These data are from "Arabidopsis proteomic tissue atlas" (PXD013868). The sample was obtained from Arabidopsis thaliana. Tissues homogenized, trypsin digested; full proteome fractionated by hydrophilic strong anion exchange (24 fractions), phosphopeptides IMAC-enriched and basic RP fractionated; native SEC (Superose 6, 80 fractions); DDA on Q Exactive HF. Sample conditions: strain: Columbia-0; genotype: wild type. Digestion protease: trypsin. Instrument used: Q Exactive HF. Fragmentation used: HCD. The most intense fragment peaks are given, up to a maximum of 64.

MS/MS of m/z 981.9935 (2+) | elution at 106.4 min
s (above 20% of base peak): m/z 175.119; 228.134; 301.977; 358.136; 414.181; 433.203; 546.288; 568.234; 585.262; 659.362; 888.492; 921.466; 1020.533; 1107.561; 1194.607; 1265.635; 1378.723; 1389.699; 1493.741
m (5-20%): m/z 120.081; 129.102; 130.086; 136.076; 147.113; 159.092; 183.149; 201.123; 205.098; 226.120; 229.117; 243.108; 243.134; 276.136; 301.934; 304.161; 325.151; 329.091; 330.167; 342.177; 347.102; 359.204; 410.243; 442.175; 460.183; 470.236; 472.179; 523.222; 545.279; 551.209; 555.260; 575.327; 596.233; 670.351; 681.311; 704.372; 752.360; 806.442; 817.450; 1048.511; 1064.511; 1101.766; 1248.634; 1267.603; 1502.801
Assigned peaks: F immonium (120.081), y1 (175.119), internal DI-28 (201.123), b2 (228.134), internal DI (229.117), internal NQ (243.108), internal IE (243.134), y2 (304.161), b3-17 (325.151), b3 (342.177), internal NQD (358.136), y3 (433.203), b4 (470.236), internal NNQD (472.179), y9-18^2 (545.279), y4 (546.288), b5-17 (568.234), b5 (585.262), b7-17 (752.360), y6 (806.442), y7 (921.466), y8 (1020.533), y9 (1107.561), y10 (1194.607), y11 (1265.635), y12 (1378.723), y13 (1493.741)
Match: LNNQDIASSVDFLIEER
Match confidence: 99%
Elemental formula: C84H135N23O31
Monoisotopic mass: 1961.9694 Da
Matched intensity: 63%
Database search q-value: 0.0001
Precursor neutral mass: 1961.972 Da
Order not shown by the fragments: L1-N2, F12-L13